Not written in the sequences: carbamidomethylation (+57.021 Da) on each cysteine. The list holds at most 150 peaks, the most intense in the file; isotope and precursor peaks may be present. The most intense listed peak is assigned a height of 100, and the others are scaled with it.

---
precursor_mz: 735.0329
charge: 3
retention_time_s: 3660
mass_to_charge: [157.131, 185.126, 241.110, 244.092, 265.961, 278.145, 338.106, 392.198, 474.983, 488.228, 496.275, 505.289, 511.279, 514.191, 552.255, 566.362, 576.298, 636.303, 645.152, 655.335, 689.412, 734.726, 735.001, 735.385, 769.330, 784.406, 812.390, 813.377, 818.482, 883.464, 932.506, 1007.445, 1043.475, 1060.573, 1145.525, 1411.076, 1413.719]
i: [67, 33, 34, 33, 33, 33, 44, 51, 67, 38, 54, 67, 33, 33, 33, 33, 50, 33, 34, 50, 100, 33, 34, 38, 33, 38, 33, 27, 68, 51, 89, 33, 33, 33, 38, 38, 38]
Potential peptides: {"LAENINEVMEQNELALNMK": "90%"}
Mods: none; Theoretical neutral mass: 2202.0661 Da; Precursor mass error: +4.9 ppm; Matched intensity: 36%; Bond coverage: 9 of 18; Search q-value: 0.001
Explained peaks:
689.412 → y6
932.506 → y8
157.131 → a2
505.289 → y4
392.198 → y3
883.464 → b8
655.335 → b6
784.406 → b7
185.126 → b2
1060.573 → y9

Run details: Protease used: trypsin.